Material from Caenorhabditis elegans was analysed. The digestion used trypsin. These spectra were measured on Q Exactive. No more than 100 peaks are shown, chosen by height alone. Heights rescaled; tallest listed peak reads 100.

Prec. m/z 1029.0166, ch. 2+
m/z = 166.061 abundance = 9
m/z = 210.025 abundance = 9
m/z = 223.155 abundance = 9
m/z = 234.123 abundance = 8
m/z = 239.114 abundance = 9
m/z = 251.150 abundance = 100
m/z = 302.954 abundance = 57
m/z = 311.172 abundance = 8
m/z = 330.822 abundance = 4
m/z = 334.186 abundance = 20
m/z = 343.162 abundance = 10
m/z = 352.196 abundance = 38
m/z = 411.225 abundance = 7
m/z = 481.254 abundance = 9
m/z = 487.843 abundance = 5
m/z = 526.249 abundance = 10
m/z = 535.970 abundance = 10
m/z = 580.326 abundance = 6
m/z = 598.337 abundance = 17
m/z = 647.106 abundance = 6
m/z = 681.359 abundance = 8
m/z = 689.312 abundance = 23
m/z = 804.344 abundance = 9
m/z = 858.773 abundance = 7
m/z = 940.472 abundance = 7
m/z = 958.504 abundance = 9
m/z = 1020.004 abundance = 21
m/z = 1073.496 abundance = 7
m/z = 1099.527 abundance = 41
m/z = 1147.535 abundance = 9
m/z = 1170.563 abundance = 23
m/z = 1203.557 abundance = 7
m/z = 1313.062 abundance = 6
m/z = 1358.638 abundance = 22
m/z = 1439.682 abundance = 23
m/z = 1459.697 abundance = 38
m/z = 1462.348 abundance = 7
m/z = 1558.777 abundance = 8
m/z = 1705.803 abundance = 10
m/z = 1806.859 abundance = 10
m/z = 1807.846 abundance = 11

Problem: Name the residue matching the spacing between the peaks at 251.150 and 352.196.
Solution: With a residue mass of 101.048, threonine (T) matches the gap of 101.046.

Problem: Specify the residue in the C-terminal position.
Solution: K (lysine).

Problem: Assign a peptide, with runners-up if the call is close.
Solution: LHTFVTSTAPVVDYYESK (confident)

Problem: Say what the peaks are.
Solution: {"251.150": "b2", "1099.527": "y9", "1459.697": "y13", "352.196": "b3", "1170.563": "y10", "689.312": "y5", "1358.638": "y12", "1020.004": "precursor-H2O++", "334.186": "b3-H2O", "598.337": "b5", "1806.859": "y16", "1705.803": "y15", "526.249": "y4", "804.344": "y6", "958.504": "b9", "481.254": "b4-H2O", "239.114": "int HT", "223.155": "a2", "1558.777": "y14", "681.359": "b6-H2O", "411.225": "int PVVD", "940.472": "b9-H2O", "580.326": "b5-H2O"}

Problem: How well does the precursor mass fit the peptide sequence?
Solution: Theoretical m/z = 1029.0149, thus error = +1.6 ppm.

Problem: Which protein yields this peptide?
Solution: Adenylate kinase isoenzyme 1 (F38B2.4, Q20140), residues 163 to 180.

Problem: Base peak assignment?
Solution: m/z 251.150 is labelled b2, which refers to the first 2 residues (LH), charge 1+.